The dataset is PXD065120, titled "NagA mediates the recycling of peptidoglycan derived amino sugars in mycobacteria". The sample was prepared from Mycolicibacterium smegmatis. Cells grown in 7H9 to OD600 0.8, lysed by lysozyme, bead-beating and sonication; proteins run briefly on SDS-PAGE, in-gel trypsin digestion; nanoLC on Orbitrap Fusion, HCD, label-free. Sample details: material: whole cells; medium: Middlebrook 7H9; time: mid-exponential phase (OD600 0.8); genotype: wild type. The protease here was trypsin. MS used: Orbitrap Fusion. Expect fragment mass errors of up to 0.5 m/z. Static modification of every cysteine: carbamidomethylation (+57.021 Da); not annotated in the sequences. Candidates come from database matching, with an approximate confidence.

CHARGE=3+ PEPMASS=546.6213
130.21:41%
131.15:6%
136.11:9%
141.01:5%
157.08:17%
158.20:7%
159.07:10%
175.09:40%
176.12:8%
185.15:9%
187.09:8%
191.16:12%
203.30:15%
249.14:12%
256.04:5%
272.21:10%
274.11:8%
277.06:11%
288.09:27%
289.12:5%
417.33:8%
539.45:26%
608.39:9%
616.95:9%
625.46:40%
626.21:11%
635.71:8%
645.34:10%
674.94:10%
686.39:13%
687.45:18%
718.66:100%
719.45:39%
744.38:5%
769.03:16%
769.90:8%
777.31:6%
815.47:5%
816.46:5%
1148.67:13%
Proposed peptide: TTSVGDRYVLEELR - very strong
Formula: C70H116N20O25
Monoisotopic mass: 1636.8420 Da
Mass error: +0.0 ppm
Explained intensity: 51%
Stretches of unproven order: G5-D6, R7-E12
Peak annotations: 136.11 [Y immonium]; 157.08 [y1-H2O]; 175.09 [y1]; 185.15 [b2-H2O]; 203.30 [b2]; 272.21 [b3-H2O or b6-H2O^2+]; 288.09 [y2]; 539.45 [y8^2+]; 625.46 [y10^2+]; 674.94 [y11^2+]; 718.66 [y12^2+]; 769.03 [y13^2+]